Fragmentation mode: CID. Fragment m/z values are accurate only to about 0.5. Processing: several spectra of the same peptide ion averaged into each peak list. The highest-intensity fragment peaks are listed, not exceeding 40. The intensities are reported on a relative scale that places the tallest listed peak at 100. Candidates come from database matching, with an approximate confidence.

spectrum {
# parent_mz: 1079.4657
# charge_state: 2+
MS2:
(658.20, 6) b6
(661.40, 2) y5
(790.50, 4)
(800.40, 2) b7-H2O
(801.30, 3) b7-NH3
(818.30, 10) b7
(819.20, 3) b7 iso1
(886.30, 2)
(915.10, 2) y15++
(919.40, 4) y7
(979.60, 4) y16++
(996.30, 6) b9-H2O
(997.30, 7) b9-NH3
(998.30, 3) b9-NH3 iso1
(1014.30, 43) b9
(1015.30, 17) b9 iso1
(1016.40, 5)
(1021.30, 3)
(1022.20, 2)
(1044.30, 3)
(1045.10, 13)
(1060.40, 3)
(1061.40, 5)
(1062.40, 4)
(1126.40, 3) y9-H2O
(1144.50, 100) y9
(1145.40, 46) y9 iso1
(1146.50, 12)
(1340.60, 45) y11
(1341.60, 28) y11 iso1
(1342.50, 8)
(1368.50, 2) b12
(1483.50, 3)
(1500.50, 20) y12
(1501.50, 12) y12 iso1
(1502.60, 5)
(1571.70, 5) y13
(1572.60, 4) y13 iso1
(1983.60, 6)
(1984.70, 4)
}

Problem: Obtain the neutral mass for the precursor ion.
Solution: The m/z less the proton mass (1.00728), all multiplied by 2, is 2156.917 Da.

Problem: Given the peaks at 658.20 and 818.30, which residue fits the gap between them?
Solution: Peak-to-peak difference 160.10; matches cysteine (C) with carbamidomethylation, residue mass 160.03.

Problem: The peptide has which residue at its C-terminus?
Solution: R, arginine.

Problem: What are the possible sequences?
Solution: AEEEQAC[Carbamidomethyl]PVPQEEEEEVR - confident, 99%

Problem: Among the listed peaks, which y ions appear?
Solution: y5, y7, y9, y11, y12, y13, y15 and y16.

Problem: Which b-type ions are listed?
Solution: b6, b7, b9 and b12.

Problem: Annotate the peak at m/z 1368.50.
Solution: The ion b12 gives the peak at m/z 1368.50; it corresponds to the first 12 residues (AEEEQACPVPQE), charge 1+.